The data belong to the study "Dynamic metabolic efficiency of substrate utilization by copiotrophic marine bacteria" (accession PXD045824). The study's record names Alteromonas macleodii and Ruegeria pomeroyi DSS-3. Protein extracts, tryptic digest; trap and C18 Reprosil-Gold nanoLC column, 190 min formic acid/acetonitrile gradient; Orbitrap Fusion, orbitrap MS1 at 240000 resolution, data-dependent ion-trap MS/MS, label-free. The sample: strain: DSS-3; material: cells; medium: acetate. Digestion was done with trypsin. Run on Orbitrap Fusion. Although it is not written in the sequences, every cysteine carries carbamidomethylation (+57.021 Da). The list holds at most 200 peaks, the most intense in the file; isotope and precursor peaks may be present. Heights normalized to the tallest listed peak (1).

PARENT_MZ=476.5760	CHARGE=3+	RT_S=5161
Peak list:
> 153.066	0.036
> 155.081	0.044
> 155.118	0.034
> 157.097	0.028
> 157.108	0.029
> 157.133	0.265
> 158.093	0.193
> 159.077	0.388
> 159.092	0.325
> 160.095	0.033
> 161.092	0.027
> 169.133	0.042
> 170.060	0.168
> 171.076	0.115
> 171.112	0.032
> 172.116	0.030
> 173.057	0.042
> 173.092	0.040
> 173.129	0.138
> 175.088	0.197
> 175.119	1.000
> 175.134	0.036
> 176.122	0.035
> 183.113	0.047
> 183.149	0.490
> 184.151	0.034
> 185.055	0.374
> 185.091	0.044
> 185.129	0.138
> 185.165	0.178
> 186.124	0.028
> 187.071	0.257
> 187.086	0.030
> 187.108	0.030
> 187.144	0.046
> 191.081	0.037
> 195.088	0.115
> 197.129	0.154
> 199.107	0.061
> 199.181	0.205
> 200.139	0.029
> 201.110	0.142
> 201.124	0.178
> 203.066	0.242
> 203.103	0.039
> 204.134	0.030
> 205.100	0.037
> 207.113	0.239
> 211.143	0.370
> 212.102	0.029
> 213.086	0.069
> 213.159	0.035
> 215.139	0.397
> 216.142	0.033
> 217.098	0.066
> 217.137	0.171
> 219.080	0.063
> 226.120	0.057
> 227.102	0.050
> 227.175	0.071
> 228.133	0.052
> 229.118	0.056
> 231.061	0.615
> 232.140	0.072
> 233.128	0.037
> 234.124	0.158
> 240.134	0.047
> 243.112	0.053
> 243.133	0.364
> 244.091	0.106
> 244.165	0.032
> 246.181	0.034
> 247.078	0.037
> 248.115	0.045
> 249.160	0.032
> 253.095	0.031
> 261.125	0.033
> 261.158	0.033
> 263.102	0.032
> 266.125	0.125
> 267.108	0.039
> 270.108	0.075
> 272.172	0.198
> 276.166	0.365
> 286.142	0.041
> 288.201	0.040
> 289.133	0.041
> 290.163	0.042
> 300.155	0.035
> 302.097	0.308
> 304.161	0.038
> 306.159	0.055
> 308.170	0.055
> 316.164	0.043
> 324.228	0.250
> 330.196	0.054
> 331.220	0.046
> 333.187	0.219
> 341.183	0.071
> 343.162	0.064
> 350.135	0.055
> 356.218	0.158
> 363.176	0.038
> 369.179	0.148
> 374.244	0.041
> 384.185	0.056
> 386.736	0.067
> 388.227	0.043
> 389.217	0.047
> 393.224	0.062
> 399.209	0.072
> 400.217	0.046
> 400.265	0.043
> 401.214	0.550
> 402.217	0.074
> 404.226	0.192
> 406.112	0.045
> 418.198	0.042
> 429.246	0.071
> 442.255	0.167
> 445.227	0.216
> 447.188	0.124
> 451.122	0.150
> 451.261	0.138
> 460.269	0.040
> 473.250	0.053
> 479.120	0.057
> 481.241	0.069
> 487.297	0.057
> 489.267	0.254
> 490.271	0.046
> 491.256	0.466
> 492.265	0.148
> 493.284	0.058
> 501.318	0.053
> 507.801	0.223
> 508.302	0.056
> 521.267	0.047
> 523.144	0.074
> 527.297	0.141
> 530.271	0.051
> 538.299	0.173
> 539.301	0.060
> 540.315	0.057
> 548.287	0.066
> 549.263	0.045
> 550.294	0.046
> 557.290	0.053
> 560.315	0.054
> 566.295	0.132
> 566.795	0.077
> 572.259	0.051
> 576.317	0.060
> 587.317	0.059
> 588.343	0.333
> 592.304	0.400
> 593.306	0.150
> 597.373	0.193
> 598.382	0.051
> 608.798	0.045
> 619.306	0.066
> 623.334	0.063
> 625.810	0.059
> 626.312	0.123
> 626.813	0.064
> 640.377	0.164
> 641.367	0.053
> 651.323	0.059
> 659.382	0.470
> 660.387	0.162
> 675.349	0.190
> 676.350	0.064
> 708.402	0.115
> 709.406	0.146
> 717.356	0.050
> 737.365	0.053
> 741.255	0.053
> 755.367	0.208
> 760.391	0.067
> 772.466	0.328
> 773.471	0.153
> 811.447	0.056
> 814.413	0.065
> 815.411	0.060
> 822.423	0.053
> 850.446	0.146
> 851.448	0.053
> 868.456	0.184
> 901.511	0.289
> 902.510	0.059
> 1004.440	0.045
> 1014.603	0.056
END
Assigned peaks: y1-H2O 157.108, y1-NH3 158.093, a2 159.077, y1 175.119, y1 M+1 176.122, b2 187.071, y2 232.140, y3-NH3 316.164, int. PIL 324.228, y3 333.187, b3 350.135, y7-H2O++ 369.179, y4 404.226, b4 447.188, y5-H2O 473.250, y5 491.256, y6 592.304, y6 M+1 593.306, y7 755.367, y8-H2O 850.446, y8-H2O M+1 851.448, y8 868.456
Likeliest peptide: DAYPILYTSATGR, 99%
Mods: none
Elemental formula: C64H98N16O21
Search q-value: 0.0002
Species: Ruegeria pomeroyi
Measured neutral mass: 1426.706 Da
Further peaks fit a co-eluting peptide: DDALIELASTKPR (3+), giving b2 231.061, y2 272.172, b3 302.097, y3 400.265, y5 588.343, y6 659.382, y7 772.466, y8 901.511